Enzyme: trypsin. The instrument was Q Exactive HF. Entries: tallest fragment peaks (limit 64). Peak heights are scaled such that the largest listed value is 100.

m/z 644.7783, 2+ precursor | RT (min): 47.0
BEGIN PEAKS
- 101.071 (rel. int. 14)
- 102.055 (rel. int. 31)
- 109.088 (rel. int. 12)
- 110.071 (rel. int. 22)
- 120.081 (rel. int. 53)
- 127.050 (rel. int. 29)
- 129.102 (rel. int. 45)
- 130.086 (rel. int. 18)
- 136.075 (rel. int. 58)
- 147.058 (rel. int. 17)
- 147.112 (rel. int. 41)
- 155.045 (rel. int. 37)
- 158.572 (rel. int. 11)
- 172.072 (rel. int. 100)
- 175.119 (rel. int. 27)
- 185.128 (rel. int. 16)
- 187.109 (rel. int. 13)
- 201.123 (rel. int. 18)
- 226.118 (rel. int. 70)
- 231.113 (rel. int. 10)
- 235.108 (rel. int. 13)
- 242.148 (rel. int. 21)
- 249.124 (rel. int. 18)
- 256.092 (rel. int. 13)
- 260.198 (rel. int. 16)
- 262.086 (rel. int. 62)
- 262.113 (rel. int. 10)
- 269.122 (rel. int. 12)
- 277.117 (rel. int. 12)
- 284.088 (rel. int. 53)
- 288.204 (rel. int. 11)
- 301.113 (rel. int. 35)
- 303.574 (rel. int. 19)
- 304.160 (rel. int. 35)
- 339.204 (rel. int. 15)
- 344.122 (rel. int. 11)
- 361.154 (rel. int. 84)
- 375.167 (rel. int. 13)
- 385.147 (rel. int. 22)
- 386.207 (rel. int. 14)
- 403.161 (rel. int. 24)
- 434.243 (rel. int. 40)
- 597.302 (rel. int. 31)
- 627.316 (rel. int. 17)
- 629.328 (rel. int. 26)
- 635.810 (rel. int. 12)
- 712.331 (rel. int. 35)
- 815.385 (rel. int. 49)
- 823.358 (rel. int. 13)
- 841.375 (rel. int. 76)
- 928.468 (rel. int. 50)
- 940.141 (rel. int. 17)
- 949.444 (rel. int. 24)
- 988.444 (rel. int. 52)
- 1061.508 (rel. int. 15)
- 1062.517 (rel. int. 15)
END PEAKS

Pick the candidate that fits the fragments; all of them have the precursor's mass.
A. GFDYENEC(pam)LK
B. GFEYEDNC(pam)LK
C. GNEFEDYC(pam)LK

The peptide is GNEFEDYC(pam)LK (C).

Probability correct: 99%
Matched peaks:
172.07	b2
841.38	y6
136.08	imm. Y
120.08	imm. F
284.09	b3-NH3
988.44	y7
129.10	y1-H2O
147.11	y1
434.24	y3
155.05	b2-NH3
301.11	b3
712.33	y5
597.30	y4
102.06	imm. E
130.09	y1-NH3
249.12	internal-EF-CO
260.20	y2
823.36	y6-H2O
277.12	internal-EF